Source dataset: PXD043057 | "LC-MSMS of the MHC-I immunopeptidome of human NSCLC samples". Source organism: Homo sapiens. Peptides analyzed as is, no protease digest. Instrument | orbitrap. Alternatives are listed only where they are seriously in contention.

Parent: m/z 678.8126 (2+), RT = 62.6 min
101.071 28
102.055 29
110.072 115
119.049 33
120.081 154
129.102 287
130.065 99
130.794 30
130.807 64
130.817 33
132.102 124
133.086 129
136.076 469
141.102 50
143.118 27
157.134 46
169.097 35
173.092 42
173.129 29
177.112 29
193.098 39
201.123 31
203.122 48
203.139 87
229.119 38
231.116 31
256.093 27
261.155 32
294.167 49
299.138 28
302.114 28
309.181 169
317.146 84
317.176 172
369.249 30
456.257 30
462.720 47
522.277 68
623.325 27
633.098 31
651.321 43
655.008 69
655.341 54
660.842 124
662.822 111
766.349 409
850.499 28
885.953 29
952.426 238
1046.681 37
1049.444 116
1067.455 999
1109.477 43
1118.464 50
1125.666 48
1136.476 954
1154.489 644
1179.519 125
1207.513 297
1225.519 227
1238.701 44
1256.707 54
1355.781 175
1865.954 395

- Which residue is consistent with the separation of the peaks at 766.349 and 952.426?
  Taking the difference yields 186.077, in agreement with tryptophan (W), residue mass 186.079.

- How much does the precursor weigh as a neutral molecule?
  1355.611 Da [(m/z − 1.00728) × 2].

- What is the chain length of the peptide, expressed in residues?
  A total of 11 residues.

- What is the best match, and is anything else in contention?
  1. HRLDEDWDSAL: 99%

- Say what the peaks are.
  1067.455 b8, 1136.476 b9-H2O, 1154.489 b9, 766.349 b6, 1207.513 b10-H2O, 952.426 b7, 1225.519 b10, 132.102 y1, 1049.444 b8-H2O, 110.072 Imm-H, 203.139 y2, 522.277 b4, 294.167 b2, 651.321 b5, 229.119 int LD, 201.123 int LD-CO, 102.055 Imm-E, 302.114 int DW, 623.325 a5

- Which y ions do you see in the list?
  y1 and y2.

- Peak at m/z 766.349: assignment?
  m/z 766.349 is labelled b6, which refers to the first 6 residues (HRLDED), charge 1+.